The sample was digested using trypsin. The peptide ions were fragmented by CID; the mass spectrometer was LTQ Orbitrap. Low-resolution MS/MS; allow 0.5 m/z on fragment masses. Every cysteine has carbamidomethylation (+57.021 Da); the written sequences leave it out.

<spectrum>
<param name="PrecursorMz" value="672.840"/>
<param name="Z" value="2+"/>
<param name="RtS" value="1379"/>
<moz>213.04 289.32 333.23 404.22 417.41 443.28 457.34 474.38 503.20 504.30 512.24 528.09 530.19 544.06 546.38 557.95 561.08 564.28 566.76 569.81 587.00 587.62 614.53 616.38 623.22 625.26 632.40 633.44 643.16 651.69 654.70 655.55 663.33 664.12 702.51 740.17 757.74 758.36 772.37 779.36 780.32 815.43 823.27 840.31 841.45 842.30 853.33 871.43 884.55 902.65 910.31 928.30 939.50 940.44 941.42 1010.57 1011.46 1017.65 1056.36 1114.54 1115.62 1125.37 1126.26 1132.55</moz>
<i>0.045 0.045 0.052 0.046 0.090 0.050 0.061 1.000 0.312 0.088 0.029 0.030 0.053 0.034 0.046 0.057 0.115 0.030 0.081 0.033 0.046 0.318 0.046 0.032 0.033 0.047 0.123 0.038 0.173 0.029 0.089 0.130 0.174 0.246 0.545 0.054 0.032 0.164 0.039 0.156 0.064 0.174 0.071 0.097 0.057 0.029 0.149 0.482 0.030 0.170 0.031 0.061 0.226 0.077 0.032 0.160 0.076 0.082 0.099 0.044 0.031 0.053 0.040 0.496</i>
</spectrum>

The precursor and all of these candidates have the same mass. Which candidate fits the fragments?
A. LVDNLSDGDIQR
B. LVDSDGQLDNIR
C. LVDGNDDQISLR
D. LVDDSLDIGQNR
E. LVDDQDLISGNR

Option: D; peptide: LVDDSLDIGQNR. Match counts for b and y ions: 6 for A, 9 for B, 6 for C, 19 for D and 10 for E.

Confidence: almost certain, 99%
Fragment annotation: 213.04 -> b2+, 289.32 -> y2+, 417.41 -> y3+, 443.28 -> b4+, 457.34 -> y4-NH3+, 474.38 -> y4+, 512.24 -> b5-H2O+, 530.19 -> b5+, 566.76 -> y10++, 587.62 -> y5+, 616.38 -> y11++, 625.26 -> b6-H2O+, 643.16 -> b6+, 664.12 -> parent-H2O++, 702.51 -> y6+, 758.36 -> b7+, 815.43 -> y7+, 853.33 -> b8-H2O+, 871.43 -> b8+, 884.55 -> y8-H2O+, 902.65 -> y8+, 1017.65 -> y9+, 1056.36 -> b10+, 1114.54 -> y10-H2O+, 1132.55 -> y10+